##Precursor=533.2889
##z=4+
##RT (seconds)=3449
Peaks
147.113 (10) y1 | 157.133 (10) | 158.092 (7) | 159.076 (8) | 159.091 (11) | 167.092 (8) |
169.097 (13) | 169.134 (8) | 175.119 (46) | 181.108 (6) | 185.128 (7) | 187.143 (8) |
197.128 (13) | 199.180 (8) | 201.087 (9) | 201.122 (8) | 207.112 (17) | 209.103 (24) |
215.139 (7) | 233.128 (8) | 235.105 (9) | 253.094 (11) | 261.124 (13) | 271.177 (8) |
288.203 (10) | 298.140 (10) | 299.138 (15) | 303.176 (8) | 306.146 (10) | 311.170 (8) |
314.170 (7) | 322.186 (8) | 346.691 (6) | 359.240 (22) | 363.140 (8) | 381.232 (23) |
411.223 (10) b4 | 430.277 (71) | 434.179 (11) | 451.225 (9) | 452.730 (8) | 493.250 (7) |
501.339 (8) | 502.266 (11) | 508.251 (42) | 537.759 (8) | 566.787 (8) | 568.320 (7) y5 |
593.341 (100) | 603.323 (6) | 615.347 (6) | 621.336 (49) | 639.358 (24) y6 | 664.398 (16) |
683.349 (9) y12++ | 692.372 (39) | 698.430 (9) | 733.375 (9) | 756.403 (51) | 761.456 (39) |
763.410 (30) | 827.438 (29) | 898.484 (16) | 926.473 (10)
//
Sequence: IPAELIQHDIDFVAAH[+57.0215]GVK (confidence 35%)
Measured neutral mass: 2129.126 Da

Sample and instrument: Derived from Escherichia coli. Digestion was done with trypsin. Spectra were recorded on Q Exactive using HCD fragmentation.